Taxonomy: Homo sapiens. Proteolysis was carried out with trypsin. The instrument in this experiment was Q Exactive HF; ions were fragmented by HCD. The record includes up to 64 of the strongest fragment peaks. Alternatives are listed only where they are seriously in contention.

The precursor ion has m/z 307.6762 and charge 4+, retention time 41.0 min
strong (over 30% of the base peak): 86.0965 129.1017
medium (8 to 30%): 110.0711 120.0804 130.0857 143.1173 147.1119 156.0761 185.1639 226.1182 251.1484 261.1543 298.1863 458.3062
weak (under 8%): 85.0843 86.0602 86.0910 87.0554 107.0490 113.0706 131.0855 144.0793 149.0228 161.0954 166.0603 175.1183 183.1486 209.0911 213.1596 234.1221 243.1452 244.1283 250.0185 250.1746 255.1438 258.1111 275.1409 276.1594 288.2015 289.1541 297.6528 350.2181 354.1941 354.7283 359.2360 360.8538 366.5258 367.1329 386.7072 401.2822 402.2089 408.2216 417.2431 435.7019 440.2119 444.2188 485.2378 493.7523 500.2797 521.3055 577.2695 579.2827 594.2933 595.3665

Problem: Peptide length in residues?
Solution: 10 residues in total.

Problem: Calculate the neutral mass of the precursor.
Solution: The m/z less the proton mass (1.00728), all multiplied by 4, is 1226.676 Da.

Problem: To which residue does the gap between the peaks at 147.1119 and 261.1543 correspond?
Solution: Gap 114.0424: asparagine (N), residue mass 114.0429.

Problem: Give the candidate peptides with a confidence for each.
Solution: IKVDNHLFNK
Probability correct: 99%

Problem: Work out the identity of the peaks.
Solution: [(147.11, "y1 +K"), (261.15, "y2 +N"), (408.22, "y3 +F"), (521.31, "y4 +L"), (386.71, "y6++ +NH"), (444.22, "y7++ +D"), (493.75, "y8++ +V"), (354.19, "b6++"), (129.10, "y1-H2O"), (130.09, "y1-NH3"), (243.15, "y2-H2O"), (244.13, "y2-NH3"), (435.70, "y7-NH3++"), (485.24, "y8-NH3++"), (251.15, "internal HL"), (367.13, "internal DNH"), (86.10, "Imm-L/I"), (87.06, "Imm-N"), (110.07, "Imm-H"), (120.08, "Imm-F")]

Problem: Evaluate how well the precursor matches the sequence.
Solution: The computed m/z is 307.6766; the error is therefore -1.2 ppm.